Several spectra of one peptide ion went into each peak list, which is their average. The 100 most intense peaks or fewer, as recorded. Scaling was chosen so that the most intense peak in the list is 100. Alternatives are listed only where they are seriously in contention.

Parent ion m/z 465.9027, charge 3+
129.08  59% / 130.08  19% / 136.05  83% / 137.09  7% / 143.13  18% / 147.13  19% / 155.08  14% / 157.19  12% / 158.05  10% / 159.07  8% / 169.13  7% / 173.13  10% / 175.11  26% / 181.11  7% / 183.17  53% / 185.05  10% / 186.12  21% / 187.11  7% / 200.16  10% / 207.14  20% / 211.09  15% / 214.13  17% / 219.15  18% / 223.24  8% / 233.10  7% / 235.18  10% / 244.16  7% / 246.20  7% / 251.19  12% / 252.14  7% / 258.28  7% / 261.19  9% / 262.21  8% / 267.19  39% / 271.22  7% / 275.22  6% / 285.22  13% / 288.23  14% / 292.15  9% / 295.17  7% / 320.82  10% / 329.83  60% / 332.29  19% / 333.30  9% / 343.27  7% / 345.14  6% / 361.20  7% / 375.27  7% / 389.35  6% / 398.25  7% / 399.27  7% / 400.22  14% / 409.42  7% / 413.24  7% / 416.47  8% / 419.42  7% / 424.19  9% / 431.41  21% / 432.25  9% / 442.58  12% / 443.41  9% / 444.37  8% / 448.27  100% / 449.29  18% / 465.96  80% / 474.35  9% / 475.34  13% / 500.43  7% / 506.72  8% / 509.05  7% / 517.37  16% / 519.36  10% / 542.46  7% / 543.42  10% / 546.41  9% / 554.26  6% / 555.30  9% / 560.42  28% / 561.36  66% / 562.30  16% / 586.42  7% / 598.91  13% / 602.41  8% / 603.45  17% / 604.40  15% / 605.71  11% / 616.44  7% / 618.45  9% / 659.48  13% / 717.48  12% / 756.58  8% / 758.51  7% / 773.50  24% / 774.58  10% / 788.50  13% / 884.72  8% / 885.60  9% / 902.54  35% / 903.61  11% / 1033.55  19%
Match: AGAYMENVEVGKK, 0.99
Chemical formula: C60H98N16O20S
Calculated monoisotopic mass: 1394.6864 Da
Intensity explained: 30%
Bonds covered: 11 of 12
Residues the ladder does not order: A1-G2
Peak annotations: b2 = 129.08 | Y immonium = 136.05 | y1 = 147.13 | b3 = 200.16 | y2 = 275.22 | y3 = 332.29 | y4 = 431.41 | b9-H2O 2+ = 474.35 | y9 2+ = 517.37 | y5-H2O = 542.46 | y5 = 560.42 | b11 2+ = 561.36 | y10 2+ = 598.91 | y6 = 659.48 | y7 = 773.50 | y7 13C = 774.58 | y8 = 902.54 | y8 13C = 903.61 | y9 = 1033.55

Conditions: The origin of the sample is Zea mays. Spectra were acquired by HCD fragmentation. Fragment m/z values are accurate only to about 0.5.